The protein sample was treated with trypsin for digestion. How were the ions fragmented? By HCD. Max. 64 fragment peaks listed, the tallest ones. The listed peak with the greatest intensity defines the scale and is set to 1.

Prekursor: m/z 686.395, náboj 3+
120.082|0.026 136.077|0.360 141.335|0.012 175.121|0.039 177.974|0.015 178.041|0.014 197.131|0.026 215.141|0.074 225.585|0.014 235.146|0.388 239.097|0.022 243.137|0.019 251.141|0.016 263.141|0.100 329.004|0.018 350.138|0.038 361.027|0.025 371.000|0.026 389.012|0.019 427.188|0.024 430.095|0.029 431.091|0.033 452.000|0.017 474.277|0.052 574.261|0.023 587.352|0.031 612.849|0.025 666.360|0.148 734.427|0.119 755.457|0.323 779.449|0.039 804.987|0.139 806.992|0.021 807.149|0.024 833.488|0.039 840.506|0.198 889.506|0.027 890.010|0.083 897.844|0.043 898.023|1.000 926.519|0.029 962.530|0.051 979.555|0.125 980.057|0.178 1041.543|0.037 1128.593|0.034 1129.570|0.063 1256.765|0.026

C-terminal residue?
R, arginine.

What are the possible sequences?
VYDAVPRPVVQVFIAVER (99%)

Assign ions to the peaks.
175.121	y1
474.277	y4
587.352	y5
734.427	y6
833.488	y7
1256.765	y11
755.457	y13++
804.987	y14++
840.506	y15++
898.023	y16++
979.555	y17++
263.141	b2
612.849	b11++
889.506	y16-NH3++
235.146	a2
197.131	VP internal
350.138	YDA internal
120.082	imm. F
136.077	imm. Y
980.057	y17++ isotope

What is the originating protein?
SLAM family member 8 (SLAMF8, Q9P0V8), residues 121 to 138.

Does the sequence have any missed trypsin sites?
No site was missed.

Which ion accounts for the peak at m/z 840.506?
m/z 840.506, ion y15++, the last 15 residues (AVPRPVVQVFIAVER), charge 2+.